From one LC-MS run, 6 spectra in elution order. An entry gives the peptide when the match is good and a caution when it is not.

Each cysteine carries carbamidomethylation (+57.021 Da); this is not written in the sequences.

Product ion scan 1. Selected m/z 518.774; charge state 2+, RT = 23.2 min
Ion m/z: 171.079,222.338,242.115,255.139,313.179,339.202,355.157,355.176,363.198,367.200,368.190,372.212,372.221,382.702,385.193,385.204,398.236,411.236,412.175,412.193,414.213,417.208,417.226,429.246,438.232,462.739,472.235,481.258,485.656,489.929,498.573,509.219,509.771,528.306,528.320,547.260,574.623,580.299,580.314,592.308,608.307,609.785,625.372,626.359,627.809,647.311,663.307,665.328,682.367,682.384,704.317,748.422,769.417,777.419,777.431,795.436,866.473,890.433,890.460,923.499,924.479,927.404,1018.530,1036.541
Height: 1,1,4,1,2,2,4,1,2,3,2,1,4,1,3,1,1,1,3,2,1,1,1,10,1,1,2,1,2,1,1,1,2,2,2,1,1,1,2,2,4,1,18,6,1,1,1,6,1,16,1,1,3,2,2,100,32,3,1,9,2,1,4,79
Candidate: unidentified
Observed mass: 1035.533 Da

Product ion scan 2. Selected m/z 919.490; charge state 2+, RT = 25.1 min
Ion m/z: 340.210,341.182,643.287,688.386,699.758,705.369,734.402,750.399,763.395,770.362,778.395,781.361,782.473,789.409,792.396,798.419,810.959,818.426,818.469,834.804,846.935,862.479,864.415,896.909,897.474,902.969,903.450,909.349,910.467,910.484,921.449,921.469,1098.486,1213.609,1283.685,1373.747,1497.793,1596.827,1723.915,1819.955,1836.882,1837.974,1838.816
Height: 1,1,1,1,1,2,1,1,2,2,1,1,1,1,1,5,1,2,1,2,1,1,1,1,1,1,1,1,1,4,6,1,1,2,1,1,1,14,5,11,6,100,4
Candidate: NQIYVISEIFQNNQK
Probability correct: 0.40
Lower-ranked matches: anything else (confidence 0.60)
Observed mass: 1836.965 Da
Ion assignments: y6 = 778.395, y13^2+ = 798.419, y14 = 1723.915, b7 = 818.426, y13-H2O^2+ = 789.409, parent-H2O^2+ = 910.467

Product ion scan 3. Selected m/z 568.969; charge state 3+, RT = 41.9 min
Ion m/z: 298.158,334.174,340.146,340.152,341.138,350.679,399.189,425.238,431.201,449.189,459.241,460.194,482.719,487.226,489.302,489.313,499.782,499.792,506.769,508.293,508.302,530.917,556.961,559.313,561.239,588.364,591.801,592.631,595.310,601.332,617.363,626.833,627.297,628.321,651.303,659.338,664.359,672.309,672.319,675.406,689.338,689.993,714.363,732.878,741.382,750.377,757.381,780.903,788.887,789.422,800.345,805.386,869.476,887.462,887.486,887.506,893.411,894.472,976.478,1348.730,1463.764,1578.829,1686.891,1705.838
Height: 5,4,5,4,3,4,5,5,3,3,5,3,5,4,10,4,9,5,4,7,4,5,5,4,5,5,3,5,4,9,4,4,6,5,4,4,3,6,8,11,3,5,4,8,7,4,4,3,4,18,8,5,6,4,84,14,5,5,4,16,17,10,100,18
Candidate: not identified
Observed mass: 1703.885 Da

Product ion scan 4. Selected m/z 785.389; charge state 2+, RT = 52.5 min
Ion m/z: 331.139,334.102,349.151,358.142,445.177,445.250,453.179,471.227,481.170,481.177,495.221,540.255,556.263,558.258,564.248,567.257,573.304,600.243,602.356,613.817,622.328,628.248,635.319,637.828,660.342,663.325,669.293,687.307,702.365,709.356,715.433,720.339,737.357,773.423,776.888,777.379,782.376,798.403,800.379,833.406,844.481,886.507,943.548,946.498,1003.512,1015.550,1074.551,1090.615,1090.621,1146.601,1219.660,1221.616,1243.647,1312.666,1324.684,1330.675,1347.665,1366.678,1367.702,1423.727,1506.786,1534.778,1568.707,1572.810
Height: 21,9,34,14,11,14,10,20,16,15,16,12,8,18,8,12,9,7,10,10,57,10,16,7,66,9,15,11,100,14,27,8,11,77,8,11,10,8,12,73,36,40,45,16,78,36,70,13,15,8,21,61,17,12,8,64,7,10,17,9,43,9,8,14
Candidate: NSFFAGLMPSEIEK
Probability correct: 0.90
Lower-ranked matches: nothing close
Observed mass: 1568.763 Da | Order taken from the database: N1-F3, P9-K14
Ion assignments: y6 = 702.365, y7 = 833.406, y8 = 946.498, y9 = 1003.512, y10 = 1074.551, y11 = 1221.616, b3 = 349.151, b5 = 567.257, b7 = 737.357, b3-H2O = 331.139, b7-NH3 = 720.339, MPSE internal = 445.177, PSEIE internal = 556.263
Probable co-eluting peptide: FGM[Oxidation]EFVELNELVK, charge 2, m/z 785.89; its peaks: b4 = 481.177, y6 = 715.433, y7 = 844.481, y8 = 943.548, y9 = 1090.615, y10 = 1219.660

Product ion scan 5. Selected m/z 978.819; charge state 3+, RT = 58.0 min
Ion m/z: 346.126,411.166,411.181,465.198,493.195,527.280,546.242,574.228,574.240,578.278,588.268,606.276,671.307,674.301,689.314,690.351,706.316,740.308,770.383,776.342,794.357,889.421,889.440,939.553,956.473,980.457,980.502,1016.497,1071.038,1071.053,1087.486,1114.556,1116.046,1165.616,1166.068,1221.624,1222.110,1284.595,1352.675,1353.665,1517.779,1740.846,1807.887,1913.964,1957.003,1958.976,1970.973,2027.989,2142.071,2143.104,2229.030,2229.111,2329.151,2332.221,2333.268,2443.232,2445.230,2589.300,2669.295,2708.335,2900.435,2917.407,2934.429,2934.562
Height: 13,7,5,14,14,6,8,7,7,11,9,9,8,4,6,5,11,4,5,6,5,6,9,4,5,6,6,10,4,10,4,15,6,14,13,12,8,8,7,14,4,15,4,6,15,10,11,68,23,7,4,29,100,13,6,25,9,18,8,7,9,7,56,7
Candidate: TEDFLTSIGMVALCGDRDSILSDYKK
Probability correct: 0.90
Lower-ranked matches: nothing close
Observed mass: 2933.435 Da | Order taken from the database: T1-E2, M10-V11, A12-K26
Ion assignments: y15 = 1740.846, y17 = 1970.973, y18 = 2027.989, y19^2+ = 1071.038, y20^2+ = 1114.556, y21 = 2329.151, y22^2+ = 1221.624, y23 = 2589.300, y24^2+ = 1352.675, b3 = 346.126, b4 = 493.195, b5 = 606.276, b7 = 794.357, y12-NH3^2+ = 690.351, b5-H2O = 588.268, b6-H2O = 689.314, b7-H2O = 776.342, b8-H2O = 889.421, a4 = 465.198, parent = 2934.429

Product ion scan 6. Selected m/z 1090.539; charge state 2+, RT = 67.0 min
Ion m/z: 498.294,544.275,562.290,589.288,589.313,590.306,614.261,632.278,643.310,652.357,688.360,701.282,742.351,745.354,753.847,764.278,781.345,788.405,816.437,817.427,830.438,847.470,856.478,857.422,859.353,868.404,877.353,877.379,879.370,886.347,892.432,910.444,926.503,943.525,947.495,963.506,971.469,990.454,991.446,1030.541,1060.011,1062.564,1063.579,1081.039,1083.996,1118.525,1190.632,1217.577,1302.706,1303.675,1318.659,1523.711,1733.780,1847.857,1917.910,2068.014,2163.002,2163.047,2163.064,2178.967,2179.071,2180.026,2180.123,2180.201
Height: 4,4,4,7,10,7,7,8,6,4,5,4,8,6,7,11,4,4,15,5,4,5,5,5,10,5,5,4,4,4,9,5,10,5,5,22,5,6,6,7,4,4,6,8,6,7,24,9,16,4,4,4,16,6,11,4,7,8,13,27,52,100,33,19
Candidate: DADLDM[Oxidation]SIIGAVFGAVGTAGQR
Probability correct: 0.90
Lower-ranked matches: nothing close
Observed mass: 2179.063 Da | Order taken from the database: D1-S7, G10-A11, G14-A15, G17-R22
Ion assignments: y6 = 589.313, y7 = 688.360, y9 = 816.437, y10 = 963.506, y11 = 1062.564, y13 = 1190.632, y14^2+ = 652.357, b7 = 764.278, b8 = 877.353, b9 = 990.454, b11 = 1118.525, b12 = 1217.577, y17-NH3^2+ = 817.427, b8-H2O = 859.353

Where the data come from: The sample was taken from Chryseobacterium nematophagum. Digestion: trypsin. The mass spectrometer was timsTOF HT.